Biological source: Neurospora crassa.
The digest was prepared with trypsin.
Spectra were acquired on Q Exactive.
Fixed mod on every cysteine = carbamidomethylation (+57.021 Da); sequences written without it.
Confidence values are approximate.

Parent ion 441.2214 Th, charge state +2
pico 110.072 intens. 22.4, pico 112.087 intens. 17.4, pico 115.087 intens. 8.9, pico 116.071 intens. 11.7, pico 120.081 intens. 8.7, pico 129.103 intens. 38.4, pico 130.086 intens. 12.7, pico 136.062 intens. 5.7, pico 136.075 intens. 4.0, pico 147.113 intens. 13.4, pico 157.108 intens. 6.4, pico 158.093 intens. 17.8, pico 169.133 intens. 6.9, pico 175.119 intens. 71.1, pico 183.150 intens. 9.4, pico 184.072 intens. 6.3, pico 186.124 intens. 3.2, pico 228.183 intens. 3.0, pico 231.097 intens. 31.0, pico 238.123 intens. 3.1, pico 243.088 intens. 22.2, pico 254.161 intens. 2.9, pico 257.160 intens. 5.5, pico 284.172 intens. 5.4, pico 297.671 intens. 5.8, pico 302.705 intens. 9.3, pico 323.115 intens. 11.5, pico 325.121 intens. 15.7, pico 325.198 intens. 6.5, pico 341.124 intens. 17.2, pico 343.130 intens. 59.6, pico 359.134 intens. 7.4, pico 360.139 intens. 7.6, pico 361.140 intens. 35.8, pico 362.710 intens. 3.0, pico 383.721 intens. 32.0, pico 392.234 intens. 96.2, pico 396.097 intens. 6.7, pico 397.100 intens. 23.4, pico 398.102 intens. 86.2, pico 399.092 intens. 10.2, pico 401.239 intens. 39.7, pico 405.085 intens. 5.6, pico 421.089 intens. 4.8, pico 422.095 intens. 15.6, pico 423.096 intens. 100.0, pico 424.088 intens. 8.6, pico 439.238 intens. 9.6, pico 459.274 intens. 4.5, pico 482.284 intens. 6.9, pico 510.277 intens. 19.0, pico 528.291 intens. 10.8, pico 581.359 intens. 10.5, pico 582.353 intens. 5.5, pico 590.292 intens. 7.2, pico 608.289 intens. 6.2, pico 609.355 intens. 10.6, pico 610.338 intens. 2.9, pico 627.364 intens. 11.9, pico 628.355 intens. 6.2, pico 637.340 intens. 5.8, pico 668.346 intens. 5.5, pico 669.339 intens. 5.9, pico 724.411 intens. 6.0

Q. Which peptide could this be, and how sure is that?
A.
  RVS[Phospho]NAVR (high, 99%)

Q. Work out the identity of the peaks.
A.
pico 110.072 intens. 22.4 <?>, pico 112.087 intens. 17.4 <imm(R-NH3)>, pico 115.087 intens. 8.9 <?>, pico 116.071 intens. 11.7 <?>, pico 120.081 intens. 8.7 <?>, pico 129.103 intens. 38.4 <?>, pico 130.086 intens. 12.7 <?>, pico 136.062 intens. 5.7 <?>, pico 136.075 intens. 4.0 <?>, pico 147.113 intens. 13.4 <?>, pico 157.108 intens. 6.4 <y1-H2O+>, pico 158.093 intens. 17.8 <y1-NH3+>, pico 169.133 intens. 6.9 <?>, pico 175.119 intens. 71.1 <y1+>, pico 183.150 intens. 9.4 <?>, pico 184.072 intens. 6.3 <?>, pico 186.124 intens. 3.2 <?>, pico 228.183 intens. 3.0 <a2+>, pico 231.097 intens. 31.0 <?>, pico 238.123 intens. 3.1 <?>, pico 243.088 intens. 22.2 <?>, pico 254.161 intens. 2.9 <?>, pico 257.160 intens. 5.5 <y2-NH3+>, pico 284.172 intens. 5.4 <?>, pico 297.671 intens. 5.8 <?>, pico 302.705 intens. 9.3 <?>, pico 323.115 intens. 11.5 <?>, pico 325.121 intens. 15.7 <?>, pico 325.198 intens. 6.5 <b3-H3PO4+>, pico 341.124 intens. 17.2 <?>, pico 343.130 intens. 59.6 <?>, pico 359.134 intens. 7.4 <?>, pico 360.139 intens. 7.6 <?>, pico 361.140 intens. 35.8 <?>, pico 362.710 intens. 3.0 <?>, pico 383.721 intens. 32.0 <?>, pico 392.234 intens. 96.2 <prec-H3PO4++>, pico 396.097 intens. 6.7 <?>, pico 397.100 intens. 23.4 <?>, pico 398.102 intens. 86.2 <?>, pico 399.092 intens. 10.2 <?>, pico 401.239 intens. 39.7 <?>, pico 405.085 intens. 5.6 <?>, pico 421.089 intens. 4.8 <?>, pico 422.095 intens. 15.6 <?>, pico 423.096 intens. 100.0 <?>, pico 424.088 intens. 8.6 <?>, pico 439.238 intens. 9.6 <b4-H3PO4+>, pico 459.274 intens. 4.5 <y4+>, pico 482.284 intens. 6.9 <?>, pico 510.277 intens. 19.0 <b5-H3PO4+>, pico 528.291 intens. 10.8 <y5-H3PO4+>, pico 581.359 intens. 10.5 <?>, pico 582.353 intens. 5.5 <?>, pico 590.292 intens. 7.2 <?>, pico 608.289 intens. 6.2 <?>, pico 609.355 intens. 10.6 <b6-H3PO4+>, pico 610.338 intens. 2.9 <?>, pico 627.364 intens. 11.9 <y6-H3PO4+>, pico 628.355 intens. 6.2 <?>, pico 637.340 intens. 5.8 <?>, pico 668.346 intens. 5.5 <?>, pico 669.339 intens. 5.9 <?>, pico 724.411 intens. 6.0 <?>